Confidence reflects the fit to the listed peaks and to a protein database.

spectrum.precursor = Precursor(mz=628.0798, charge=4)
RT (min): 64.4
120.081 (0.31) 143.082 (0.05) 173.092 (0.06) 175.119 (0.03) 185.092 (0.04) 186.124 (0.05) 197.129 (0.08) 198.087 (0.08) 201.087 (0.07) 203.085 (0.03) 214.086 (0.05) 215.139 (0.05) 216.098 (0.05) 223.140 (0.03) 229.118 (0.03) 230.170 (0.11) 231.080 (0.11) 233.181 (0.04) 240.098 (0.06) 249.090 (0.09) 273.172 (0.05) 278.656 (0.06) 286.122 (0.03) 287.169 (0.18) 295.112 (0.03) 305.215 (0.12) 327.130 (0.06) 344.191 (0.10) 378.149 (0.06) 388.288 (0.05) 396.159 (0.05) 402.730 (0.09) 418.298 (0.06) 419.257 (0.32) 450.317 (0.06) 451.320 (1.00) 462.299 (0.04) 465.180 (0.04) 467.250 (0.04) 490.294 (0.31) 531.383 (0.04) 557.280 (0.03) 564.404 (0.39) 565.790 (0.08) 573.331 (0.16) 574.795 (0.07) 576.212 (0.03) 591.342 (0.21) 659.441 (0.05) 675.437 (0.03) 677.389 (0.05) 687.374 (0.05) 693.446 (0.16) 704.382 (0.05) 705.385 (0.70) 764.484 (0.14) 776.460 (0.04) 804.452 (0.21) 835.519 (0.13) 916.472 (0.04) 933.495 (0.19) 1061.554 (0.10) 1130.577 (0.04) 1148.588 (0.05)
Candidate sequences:
- (+304.21)-NATNVEQSFM(+15.99)TMAAEIK(+304.21) | uncertain, 55%
- (+304.21)-NATNVEQSFMTM(+15.99)AAEIK(+304.21) | uncertain, 40%
Positional isomers that this scan does not fully resolve.
Marked peaks (first sequence): 451.32 y1, 564.40 y2, 693.45 y3, 764.48 y4, 835.52 y5, 419.26 b1, 490.29 b2, 591.34 b3, 705.39 b4, 804.45 b5, 933.50 b6, 1061.55 b7, 1148.59 b8, 675.44 y3-H2O, 573.33 b3-H2O, 687.37 b4-H2O, 916.47 b6-NH3, 1130.58 b8-H2O, 462.30 a2, 677.39 a4, 776.46 a5, 143.08 int(AA), 173.09 int(AT), 198.09 int(TN-H2O), 201.09 int(AE), 203.09 int(MA), 216.10 int(TN), 229.12 int(VE), 231.08 int(M(+15.99)T-H2O), 249.09 int(M(+15.99)T), 295.11 int(FM(+15.99)), 378.15 int(FM(+15.99)T-H2O), 396.16 int(FM(+15.99)T), 120.08 immonium F, 305.22 cleaved tag

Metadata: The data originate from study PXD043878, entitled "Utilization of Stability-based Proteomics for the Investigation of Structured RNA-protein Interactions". The analysed material came from Homo sapiens. Experimental condition: strain: LNCaP; material: nuclear lysate. The protein sample was treated with trypsin for digestion. Instrument and fragmentation method: Orbitrap Exploris 480, HCD.